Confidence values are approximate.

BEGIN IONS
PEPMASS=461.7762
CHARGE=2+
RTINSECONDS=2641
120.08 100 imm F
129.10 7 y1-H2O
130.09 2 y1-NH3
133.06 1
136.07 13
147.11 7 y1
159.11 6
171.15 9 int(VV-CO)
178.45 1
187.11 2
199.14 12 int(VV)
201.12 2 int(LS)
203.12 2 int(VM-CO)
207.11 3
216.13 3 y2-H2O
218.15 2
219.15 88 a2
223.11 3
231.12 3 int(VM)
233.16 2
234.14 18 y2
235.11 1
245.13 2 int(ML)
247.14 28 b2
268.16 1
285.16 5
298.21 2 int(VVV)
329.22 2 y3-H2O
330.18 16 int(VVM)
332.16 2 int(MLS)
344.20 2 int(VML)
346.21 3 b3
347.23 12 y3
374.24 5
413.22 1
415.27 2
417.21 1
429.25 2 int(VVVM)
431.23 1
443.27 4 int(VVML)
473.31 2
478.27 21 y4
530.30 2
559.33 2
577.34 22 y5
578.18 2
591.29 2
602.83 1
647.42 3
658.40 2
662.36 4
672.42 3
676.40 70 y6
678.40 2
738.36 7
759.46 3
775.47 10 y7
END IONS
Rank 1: FVVVMLSK 99%
PTMs: none
Formula: C44H75N9O10S
Monoisotopic mass: 921.5358 Da
Error: +2.3 ppm
Cleavages seen: 7 of 7
From protein: UV excision repair protein RAD23 (rad-23, Q23451)
Organism: Caenorhabditis elegans
Observed mass: 921.538 Da

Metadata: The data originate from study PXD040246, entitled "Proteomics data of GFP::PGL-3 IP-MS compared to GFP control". This sample is of Caenorhabditis elegans origin. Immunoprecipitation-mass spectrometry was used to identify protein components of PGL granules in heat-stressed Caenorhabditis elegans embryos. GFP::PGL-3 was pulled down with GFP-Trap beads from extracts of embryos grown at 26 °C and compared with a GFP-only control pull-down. Conditions of this sample: material: embryos; treatment: heat stress (26 °C); extract: GFP-Trap immunoprecipitation. Protein digestion was performed with trypsin. Acquired on Orbitrap Exploris 480 with HCD.